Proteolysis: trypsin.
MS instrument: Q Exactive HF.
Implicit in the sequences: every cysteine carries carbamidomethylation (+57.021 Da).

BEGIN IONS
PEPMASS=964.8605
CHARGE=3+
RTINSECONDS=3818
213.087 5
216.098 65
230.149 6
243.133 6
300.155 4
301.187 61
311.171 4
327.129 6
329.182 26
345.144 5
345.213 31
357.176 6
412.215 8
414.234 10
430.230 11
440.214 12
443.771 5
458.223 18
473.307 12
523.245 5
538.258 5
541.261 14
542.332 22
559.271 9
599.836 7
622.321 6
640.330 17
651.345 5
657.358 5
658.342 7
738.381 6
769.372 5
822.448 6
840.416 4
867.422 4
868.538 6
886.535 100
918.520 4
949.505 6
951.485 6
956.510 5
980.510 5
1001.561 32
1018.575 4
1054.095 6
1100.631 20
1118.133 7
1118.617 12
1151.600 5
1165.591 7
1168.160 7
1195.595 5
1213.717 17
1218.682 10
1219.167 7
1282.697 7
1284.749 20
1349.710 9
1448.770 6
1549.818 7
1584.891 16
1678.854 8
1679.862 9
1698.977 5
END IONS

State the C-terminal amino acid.
K = lysine.

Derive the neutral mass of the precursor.
The calculation (m/z − 1.00728) × 3 returns 2891.560 Da.

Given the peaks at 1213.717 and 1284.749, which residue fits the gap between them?
The gap amounts to 71.032; the matching residue is alanine (A) at residue mass 71.037.

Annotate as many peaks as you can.
886.535 [y8] | 216.098 [b3] | 301.187 [a4] | 1001.561 [y9] | 345.213 [y3] | 329.182 [b4] | 542.332 [internal PSTKK] | 1100.631 [y10] | 1284.749 [y12] | 458.223 [b5] | 640.330 [b7-H2O] | 1213.717 [y11] | 1584.891 [y15] | 541.261 [b6-H2O] | 473.307 [y4] | 440.214 [b5-H2O] | 430.230 [a5] | 414.234 [internal ISNV] | 1679.862 [b17] | 559.271 [b6] | 658.342 [b7] | 1282.697 [y24²⁺] | 357.176 [internal GGIE] | 230.149 [y2-H2O] | 243.133 [internal IE] | 443.771 [y8²⁺] | 213.087 [internal DP] | 1195.595 [b12] | 769.372 [b8-H2O] | 311.171 [b4-H2O] | 300.155 [internal GIE] | 840.416 [b9-H2O]

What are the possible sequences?
TGGIETVEASIHISNVALVDPSTKKPTK
Confidence: 0.99
Other contenders: n/a